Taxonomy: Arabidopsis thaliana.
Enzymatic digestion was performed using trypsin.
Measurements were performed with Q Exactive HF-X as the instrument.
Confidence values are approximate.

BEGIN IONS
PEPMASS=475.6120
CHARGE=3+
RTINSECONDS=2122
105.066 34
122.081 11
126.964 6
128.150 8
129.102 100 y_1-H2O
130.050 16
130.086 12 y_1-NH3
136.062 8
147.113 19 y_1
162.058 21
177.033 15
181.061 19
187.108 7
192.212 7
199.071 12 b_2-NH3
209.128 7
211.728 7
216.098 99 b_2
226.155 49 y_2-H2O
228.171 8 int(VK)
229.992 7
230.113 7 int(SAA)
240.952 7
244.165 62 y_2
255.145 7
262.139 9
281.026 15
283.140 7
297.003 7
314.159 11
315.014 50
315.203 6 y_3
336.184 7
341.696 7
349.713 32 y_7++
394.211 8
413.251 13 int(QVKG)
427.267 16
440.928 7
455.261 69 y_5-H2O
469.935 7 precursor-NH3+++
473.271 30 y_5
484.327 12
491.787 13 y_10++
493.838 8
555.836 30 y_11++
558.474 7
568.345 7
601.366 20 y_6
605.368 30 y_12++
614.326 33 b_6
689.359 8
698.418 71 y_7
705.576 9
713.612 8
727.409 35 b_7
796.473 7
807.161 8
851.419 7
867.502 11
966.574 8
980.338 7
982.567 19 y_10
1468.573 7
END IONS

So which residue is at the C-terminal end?
Lysine (K)

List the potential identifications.
SQVKGNIPKSAAPK (almost certain, 99%)

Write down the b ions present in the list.
b2, b6 and b7.

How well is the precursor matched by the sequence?
The deviation from the calculated m/z of 475.6122 is -0.4 ppm.

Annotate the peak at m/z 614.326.
The signal at m/z 614.326 is annotated b_6: the first 6 residues (SQVKGN), charge 1+.